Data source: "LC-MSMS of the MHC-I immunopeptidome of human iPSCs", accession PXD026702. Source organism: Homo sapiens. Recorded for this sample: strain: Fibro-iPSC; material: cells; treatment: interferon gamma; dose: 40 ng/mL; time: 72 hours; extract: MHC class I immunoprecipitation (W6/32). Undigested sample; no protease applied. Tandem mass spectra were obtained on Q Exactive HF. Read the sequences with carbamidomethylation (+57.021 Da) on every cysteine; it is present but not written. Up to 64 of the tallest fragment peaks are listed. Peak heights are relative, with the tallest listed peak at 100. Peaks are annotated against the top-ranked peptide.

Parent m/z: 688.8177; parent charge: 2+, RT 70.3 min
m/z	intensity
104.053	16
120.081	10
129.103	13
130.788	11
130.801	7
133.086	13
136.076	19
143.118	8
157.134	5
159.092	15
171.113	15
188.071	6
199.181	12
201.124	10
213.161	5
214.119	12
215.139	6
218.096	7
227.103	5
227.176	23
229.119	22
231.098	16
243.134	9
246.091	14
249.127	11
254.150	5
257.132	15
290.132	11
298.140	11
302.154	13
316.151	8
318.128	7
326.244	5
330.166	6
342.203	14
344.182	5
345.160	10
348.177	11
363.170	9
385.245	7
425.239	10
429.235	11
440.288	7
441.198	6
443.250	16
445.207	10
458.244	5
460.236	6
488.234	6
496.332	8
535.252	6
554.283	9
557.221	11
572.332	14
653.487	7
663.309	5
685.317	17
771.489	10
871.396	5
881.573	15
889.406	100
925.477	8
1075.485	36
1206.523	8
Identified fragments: 889.406 = y7; 1075.485 = y8; 685.317 = internal PEQSDK; 104.053 = M immonium; 171.113 = b2; 159.092 = W immonium; 302.154 = b3; 557.221 = internal PEQSD; 445.207 = y7^2+; 143.118 = a2; 1206.523 = y9; 535.252 = y4; 460.236 = a4; 488.234 = b4; 871.396 = y7-H2O; 663.309 = y5
Top hit: VAMWPEQSDKW (near certain)
Molecular formula: C63H89N15O18S
Monoisotopic mass: 1375.6231 Da
Precursor error: -1.6 ppm
Explained intensity: 36%
Protein: Leucine--tRNA ligase, cytoplasmic (LARS1, Q9P2J5)
Position in protein: 690-700
Species: Homo sapiens